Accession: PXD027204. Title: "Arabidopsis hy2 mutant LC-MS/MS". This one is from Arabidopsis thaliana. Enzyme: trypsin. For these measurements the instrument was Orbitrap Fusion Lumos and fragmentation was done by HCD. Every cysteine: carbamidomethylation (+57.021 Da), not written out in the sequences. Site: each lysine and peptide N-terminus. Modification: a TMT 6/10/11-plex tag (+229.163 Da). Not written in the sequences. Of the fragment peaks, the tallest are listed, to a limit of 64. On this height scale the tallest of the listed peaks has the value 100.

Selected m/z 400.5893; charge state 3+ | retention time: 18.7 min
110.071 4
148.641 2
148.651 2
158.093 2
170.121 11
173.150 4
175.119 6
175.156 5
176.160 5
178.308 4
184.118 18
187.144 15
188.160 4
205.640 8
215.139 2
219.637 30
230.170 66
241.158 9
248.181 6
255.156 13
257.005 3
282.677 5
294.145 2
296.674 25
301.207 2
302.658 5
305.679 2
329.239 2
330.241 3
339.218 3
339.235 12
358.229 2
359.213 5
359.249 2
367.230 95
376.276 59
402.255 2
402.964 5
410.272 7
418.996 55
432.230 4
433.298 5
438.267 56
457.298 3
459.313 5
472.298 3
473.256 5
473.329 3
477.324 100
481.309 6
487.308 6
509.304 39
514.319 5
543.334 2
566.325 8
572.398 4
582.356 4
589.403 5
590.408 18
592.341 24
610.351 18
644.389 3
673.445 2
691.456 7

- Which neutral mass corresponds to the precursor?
  Applying (m/z − 1.00728) × 3 yields 1198.746 Da.

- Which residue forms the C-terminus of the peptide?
  K, that is, lysine.

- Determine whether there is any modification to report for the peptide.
  Negative.

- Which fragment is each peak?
  376.28 (y1+ +K), 477.32 (y2+ +T), 590.41 (y3+ +L), 691.46 (y4+ +T), 367.23 (b1+ +H), 184.12 (b1++), 438.27 (b2+ +A), 219.64 (b2++), 509.30 (b3+ +A), 255.16 (b3++), 610.35 (b4+ +T), 305.68 (b4++), 359.25 (y1-NH3+), 459.31 (y2-H2O+), 572.40 (y3-H2O+), 673.45 (y4-H2O+), 592.34 (b4-H2O+), 296.67 (b4-H2O++), 339.24 (a1+), 410.27 (a2+), 481.31 (a3+), 582.36 (a4+), 187.14 (TL-CO internal), 215.14 (TL internal), 110.07 (imm H), 230.17 (cleaved tag)

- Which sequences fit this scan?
  1. HAATLTK	0.99